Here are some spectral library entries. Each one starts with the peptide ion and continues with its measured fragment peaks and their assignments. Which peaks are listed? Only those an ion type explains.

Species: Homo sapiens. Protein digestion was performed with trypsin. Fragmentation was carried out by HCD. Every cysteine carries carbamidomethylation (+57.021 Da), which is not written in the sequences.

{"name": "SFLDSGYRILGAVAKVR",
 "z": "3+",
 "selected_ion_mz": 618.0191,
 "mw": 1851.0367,
 "ms2": {"136.076": [0.103, "imm Y"], "175.119": [0.163, "y1"], "200.139": [0.043, "internal-AK"], "201.123": [0.044, "internal-LD-CO"], "207.112": [1.000, "a2"], "229.118": [0.038, "internal-LD"], "235.107": [0.325, "b2"], "402.282": [0.029, "y3"], "464.223": [0.030, "internal-SGYR"], "473.318": [0.045, "y4"], "623.394": [0.015, "y11^2"], "626.398": [0.013, "y6-NH3"], "651.904": [0.124, "y12^2"], "686.906": [0.056, "y13-NH3^2"], "695.418": [0.594, "y13^2"], "700.447": [0.124, "y7"], "743.929": [0.017, "y14-H2O^2"], "744.421": [0.074, "y14-NH3^2"], "752.931": [0.624, "y14^2"], "800.474": [0.036, "y15-H2O^2"], "800.964": [0.096, "y15-NH3^2"], "809.474": [0.673, "y15^2"], "813.527": [0.065, "y8"], "926.607": [0.033, "y9"]}}
Assignment confidence: 0.99

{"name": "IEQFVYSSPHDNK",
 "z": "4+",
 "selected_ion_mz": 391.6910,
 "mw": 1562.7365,
 "ms2": {"101.071": [0.116, "imm Q"], "102.055": [0.053, "imm E"], "110.071": [0.112, "imm H"], "120.081": [0.463, "imm F"], "129.102": [0.232, "y1-H2O"], "130.086": [0.103, "y1-NH3"], "136.075": [1.000, "imm Y"], "147.112": [0.190, "y1"], "215.138": [0.104, "a2"], "243.133": [0.120, "b2"], "261.156": [0.125, "y2"], "305.648": [0.137, "y5^2"], "350.143": [0.060, "internal-PHD"], "371.192": [0.357, "b3"], "474.210": [0.118, "y8^2"], "490.264": [0.044, "a4"], "513.238": [0.101, "y4"], "518.256": [0.143, "b4"], "610.296": [0.228, "y5"], "697.326": [0.094, "y6"], "784.350": [0.158, "y7"]}}
Assignment confidence: 0.99